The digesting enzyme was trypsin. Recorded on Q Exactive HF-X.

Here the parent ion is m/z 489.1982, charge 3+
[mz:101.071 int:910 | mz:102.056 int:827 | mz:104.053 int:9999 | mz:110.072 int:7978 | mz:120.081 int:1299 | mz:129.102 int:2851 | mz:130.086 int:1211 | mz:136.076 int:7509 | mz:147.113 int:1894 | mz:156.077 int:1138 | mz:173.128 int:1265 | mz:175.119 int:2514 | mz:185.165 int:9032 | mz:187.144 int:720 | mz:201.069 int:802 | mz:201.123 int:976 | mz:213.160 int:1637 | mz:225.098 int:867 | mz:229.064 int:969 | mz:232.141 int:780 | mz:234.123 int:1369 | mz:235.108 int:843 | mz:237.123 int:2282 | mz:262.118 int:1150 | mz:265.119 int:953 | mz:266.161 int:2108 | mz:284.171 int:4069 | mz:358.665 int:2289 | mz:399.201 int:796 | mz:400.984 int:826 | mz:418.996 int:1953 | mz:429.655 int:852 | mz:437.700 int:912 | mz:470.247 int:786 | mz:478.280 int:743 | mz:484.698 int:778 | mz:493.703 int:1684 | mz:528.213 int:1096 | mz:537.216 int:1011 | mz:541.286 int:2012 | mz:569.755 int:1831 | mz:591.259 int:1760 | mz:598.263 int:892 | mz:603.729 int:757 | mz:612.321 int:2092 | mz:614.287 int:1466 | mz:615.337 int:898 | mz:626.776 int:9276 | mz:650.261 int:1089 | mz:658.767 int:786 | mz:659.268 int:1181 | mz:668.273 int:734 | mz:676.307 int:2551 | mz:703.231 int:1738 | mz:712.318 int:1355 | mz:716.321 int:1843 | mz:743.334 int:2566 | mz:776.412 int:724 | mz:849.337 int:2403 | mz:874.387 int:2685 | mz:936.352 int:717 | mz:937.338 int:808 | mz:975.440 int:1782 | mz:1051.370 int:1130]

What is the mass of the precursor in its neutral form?
Applying (m/z − 1.00728) × 3 yields 1464.573 Da.

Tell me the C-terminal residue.
That is lysine (K).

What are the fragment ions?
{"147.113": "y1 +K", "284.171": "y2 +H", "399.201": "y3 +D", "849.337": "y7", "493.703": "y8 2+ +H", "537.216": "y9 2+ +S", "129.102": "y1-H2O", "130.086": "y1-NH3", "266.161": "y2-H2O", "659.268": "y5-H2O", "484.698": "y8-H2O 2+", "528.213": "y9-H2O 2+", "658.767": "y11-H2O 2+", "229.064": "b2-NH3", "104.053": "imm. M", "110.072": "imm. H", "120.081": "imm. F", "136.076": "imm. Y"}

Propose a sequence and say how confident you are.
MNFSHGDYDDHK (high)
Another precursor seems to contribute: RVDQDELAAASHR, 3+, precursor 489.91. Ions: y1 175.119, y4 470.247, y5 541.286, y6 612.321, b5 614.287, b6 743.334